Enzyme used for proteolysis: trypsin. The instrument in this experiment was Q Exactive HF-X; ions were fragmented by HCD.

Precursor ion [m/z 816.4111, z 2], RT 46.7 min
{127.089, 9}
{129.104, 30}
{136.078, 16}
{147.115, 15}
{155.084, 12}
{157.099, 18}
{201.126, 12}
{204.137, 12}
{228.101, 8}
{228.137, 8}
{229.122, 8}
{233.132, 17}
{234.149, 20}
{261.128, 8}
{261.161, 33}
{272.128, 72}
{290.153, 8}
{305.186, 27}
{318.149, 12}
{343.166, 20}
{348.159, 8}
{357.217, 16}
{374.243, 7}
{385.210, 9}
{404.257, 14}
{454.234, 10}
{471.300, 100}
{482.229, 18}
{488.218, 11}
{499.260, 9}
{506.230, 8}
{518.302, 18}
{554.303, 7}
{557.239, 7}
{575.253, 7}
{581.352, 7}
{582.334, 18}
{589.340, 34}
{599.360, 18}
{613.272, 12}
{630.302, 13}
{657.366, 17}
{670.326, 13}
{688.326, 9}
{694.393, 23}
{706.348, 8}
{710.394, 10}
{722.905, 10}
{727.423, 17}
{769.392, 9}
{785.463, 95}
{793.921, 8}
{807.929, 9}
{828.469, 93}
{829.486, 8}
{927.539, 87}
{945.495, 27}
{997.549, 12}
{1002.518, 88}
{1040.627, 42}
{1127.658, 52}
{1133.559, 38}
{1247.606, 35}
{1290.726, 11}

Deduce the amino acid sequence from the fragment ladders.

Neutral mass 1630.808 Da (precursor m/z 816.4111, 2+).

Starting from water plus a proton (19.018), the y series reads from the C-terminus:
y1 147.115: +128.097 = K
y2 234.149: +87.034 = S
y3 305.186: +71.037 = A
y4 404.257: +99.071 = V
y5 518.302: +114.045 = N
y6 589.340: +71.038 = A
y8 785.463: +196.123 = a gap, perhaps P + V
y9 945.495: +160.032 = C(+57.02)
y10 1002.518: +57.023 = G
y11 1133.559: +131.041 = M
y12 1247.606: +114.047 = N
From: last y ion; to: whole peptide (MH+); difference: 384.21 = a gap (residues unknown)

b ladder, starting at 1.007 for a proton, read from the N-terminus:
b(n) 157.099: +156.092 = a gap, perhaps R, or G + V
b(n) 272.128: +115.029 = D
b(n) 385.210: +113.082 = L/I
b(n) 499.260: +114.050 = N
b(n) 630.302: +131.042 = M

The steps fix [gap 156.092]DLNMGC(cam)[gap 196.123]ANVASK, where a mass stands for residues that they leave open. L stands for leucine or isoleucine, which have the same mass.

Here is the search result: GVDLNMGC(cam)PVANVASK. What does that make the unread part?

156.092 = GV (calculated 156.090)
196.123 = PV (calculated 196.121)
Peptide mass: 1630.781 Da (calculated).

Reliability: 99%
Ions assigned:
mz,ion
785.463,y8
1002.518,y10
272.128,b3
1133.559,y11
1247.606,y12
589.340,y6
129.104,a2
305.186,y3
945.495,y9
234.149,y2
518.302,y5
482.229,b5-NH3
157.099,b2
357.217,a4
147.115,y1
404.257,y4
630.302,b6
201.126,internal-DL-CO
613.272,b6-NH3
385.210,b4
499.260,b5
229.122,internal-DL
228.137,internal-LN
Another precursor seems to contribute: STGPYSLVTQQPLGGK (2+), giving y2 204.137, y3 261.161, b4 343.166, y4 374.243, y5 471.300, b5 506.230, y6 599.360, b7 706.348, y7 727.423, y8 828.469, y9 927.539, y10 1040.627, y11 1127.658, y12 1290.726